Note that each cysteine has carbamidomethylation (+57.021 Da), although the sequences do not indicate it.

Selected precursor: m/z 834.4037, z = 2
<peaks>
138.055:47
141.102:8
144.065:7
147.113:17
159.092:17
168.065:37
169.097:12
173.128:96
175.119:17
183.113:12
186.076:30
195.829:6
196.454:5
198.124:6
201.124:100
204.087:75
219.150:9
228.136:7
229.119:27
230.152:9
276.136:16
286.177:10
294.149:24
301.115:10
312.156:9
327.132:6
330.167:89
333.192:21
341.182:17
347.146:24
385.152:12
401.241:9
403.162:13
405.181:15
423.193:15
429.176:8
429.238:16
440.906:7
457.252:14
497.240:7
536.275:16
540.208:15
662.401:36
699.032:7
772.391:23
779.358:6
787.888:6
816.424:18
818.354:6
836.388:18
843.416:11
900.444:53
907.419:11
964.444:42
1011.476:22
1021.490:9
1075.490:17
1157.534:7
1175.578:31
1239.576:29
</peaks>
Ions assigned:
y1: 147.11
y2: 294.15
y3: 423.19
y4: 536.28
y6: 779.36
y7: 836.39
y8: 907.42
y9: 964.44
y11: 1239.58
b2: 201.12
b3: 330.17
b4: 429.24
y2-64: 230.15
y2-18: 276.14
y3-18: 405.18
y7-64: 772.39
y9-64: 900.44
y10-17: 1075.49
y11-64: 1175.58
b2-18: 183.11
b3-18: 312.16
a2: 173.13
a4: 401.24
int VE: 229.12
int GNE: 301.12
Best match: TVEVFQGAGNEIEM[Oxidation]K (prob. 0.99)
Theoretical neutral mass: 1666.7872 Da; Precursor error: +3.4 ppm; Matched intensity: 56%; Backbone bonds with an ion: 11 of 14; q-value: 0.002; Precursor neutral mass: 1666.793 Da; Order not shown by the fragments: T1-V2, F5-Q6, N10-E11

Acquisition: The protease here was trypsin. Source instrument: Orbitrap Fusion Lumos.